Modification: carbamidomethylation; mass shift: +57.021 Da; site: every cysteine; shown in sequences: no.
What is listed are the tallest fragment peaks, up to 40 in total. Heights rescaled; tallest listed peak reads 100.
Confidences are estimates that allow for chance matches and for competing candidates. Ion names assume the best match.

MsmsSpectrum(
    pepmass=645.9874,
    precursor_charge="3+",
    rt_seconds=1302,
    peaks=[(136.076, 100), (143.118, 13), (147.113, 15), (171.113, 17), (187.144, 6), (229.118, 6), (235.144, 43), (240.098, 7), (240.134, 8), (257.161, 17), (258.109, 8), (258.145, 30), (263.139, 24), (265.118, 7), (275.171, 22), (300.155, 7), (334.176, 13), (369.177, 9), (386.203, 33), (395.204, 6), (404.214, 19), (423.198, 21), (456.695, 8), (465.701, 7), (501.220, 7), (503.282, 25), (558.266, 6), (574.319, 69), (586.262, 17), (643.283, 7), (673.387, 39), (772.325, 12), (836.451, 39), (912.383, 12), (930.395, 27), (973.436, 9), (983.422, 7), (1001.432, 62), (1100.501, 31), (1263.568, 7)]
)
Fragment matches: 136.08 Imm-Y, 574.32 y5, 1001.43 b10, 235.14 internal VY-28, 836.45 y7, 673.39 y6, 386.20 y3-18, 1100.50 b11, 258.15 a3, 930.40 b9, 503.28 y4, 263.14 internal VY, 275.17 y2, 423.20 b4, 404.21 y3, 586.26 b5, 257.16 y2-18, 171.11 internal GL, 147.11 y1, 334.18 internal AVY, 143.12 internal GL-28, 912.38 b9-18, 772.33 b7, 973.44 a10, 258.11 internal EQ, 456.70 b9-18^2, 465.70 b9^2, 501.22 b10^2, 240.10 internal EQ-18, 300.16 internal AVE, 1263.57 b12, 643.28 b6, 983.42 b10-18, 395.20 a4, 229.12 internal VE, 558.27 a5
Candidate sequences:
1. DGLHYGETGAVYVAVEQK (99%)
Modified residues: none | Chemical formula: C86H130N22O29 | Calculated monoisotopic mass: 1934.9374 Da | Explained intensity: 96% | Bonds covered: 13 of 17 | Measured neutral mass: 1934.940 Da

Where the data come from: Digestion of the proteins employed trypsin. Acquisition details: instrument Q Exactive, fragmentation HCD.